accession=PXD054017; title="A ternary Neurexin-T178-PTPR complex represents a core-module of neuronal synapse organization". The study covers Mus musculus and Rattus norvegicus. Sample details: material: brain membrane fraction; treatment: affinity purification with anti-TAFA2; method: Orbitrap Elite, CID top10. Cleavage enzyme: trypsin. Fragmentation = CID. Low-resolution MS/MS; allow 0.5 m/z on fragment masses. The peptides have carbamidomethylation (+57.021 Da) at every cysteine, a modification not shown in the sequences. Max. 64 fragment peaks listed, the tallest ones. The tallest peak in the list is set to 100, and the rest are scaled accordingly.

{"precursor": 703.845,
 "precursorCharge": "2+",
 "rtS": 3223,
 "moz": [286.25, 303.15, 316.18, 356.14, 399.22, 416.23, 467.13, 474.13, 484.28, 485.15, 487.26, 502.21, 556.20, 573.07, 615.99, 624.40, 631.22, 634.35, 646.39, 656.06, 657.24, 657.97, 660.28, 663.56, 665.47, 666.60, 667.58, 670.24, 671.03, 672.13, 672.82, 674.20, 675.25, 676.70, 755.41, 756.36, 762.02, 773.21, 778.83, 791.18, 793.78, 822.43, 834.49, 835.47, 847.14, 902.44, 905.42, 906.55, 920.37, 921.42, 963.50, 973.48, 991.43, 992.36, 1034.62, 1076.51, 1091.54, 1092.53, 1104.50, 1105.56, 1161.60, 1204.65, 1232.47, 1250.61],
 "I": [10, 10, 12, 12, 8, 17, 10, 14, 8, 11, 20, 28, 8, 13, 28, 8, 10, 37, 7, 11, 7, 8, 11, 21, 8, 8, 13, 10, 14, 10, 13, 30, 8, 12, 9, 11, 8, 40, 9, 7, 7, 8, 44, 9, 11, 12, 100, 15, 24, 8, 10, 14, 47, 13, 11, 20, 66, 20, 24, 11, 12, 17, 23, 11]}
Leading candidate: (fo)-MRGEAEAFAIGAR, strong
Modified residues: formylation on the N-terminus | Chemical formula: C59H95N19O19S | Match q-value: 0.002
Ion assignments:
m/z 303.15: y3
m/z 316.18: b2
m/z 356.14: b3-17
m/z 399.22: y4-17
m/z 416.23: y4
m/z 474.13: a4
m/z 484.28: b4-18
m/z 485.15: b4-17
m/z 487.26: y5
m/z 502.21: b4
m/z 556.20: b5-17
m/z 624.40: y12^2+
m/z 634.35: y6
m/z 756.36: b7-17
m/z 773.21: b7
m/z 834.49: y8
m/z 835.47: y8 isotope
m/z 902.44: b8-18
m/z 905.42: y9
m/z 906.55: y9 isotope
m/z 920.37: b8
m/z 921.42: b8 isotope
m/z 973.48: b9-18
m/z 991.43: b9
m/z 992.36: b9 isotope
m/z 1034.62: y10
m/z 1076.51: a10
m/z 1091.54: y11
m/z 1092.53: y11 isotope
m/z 1104.50: b10
m/z 1105.56: b10 isotope
m/z 1161.60: b11
m/z 1232.47: b12